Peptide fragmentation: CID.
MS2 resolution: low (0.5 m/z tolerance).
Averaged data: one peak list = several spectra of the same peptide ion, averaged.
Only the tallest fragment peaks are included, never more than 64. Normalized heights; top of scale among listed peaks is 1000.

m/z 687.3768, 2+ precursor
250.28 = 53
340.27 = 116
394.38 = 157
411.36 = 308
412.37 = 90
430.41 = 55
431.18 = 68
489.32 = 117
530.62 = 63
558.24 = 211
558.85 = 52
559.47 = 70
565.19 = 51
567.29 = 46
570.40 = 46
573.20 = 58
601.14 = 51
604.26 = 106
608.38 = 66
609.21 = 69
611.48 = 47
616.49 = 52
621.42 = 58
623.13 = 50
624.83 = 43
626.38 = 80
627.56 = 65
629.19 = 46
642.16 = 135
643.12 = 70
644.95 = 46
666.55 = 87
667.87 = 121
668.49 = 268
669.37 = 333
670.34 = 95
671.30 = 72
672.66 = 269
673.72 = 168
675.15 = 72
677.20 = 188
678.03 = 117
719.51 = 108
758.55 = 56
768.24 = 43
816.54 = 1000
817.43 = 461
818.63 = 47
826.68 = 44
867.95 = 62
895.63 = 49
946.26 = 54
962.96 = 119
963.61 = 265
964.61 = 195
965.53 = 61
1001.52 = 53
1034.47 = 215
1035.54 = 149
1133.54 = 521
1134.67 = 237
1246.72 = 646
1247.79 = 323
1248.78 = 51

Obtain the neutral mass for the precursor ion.
It is 1372.739 Da, since (m/z − 1.00728) × 2 gives that value.

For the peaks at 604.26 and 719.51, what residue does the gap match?
Gap 115.25: aspartate (D), residue mass 115.03.

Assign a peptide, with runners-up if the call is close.
[+28.0313]-VIVAFPDDGAWK[+28.0313]
Posterior probability: 0.99

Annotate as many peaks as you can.
489.32: y(4)
604.26: y(5) +D
719.51: y(6) +D
816.54: y(7) +P
963.61: y(8) +F
1034.47: y(9) +A
1133.54: y(10) +V
567.29: y(10)++
1246.72: y(11) +I
340.27: b(3) +[+28.0313]-VIV
411.36: b(4) +A
558.24: b(5) +F
412.37: b(4) isotope
817.43: y(7) isotope
964.61: y(8) isotope
1035.54: y(9) isotope
1134.67: y(10) isotope
1247.79: y(11) isotope

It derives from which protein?
Ribose-phosphate pyrophosphokinase 4 (PRS4, Q680A5), residues 196 to 207.

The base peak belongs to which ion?
The identity of the m/z 816.54 peak is y(7): the last 7 residues (PDDGAWK), charge 1+.

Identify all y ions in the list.
y4, y5, y6, y7, y8, y9, y10 and y11.

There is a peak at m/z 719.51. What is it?
m/z 719.51 is assigned as y(6), that is, the last 6 residues (DDGAWK), charge 1+.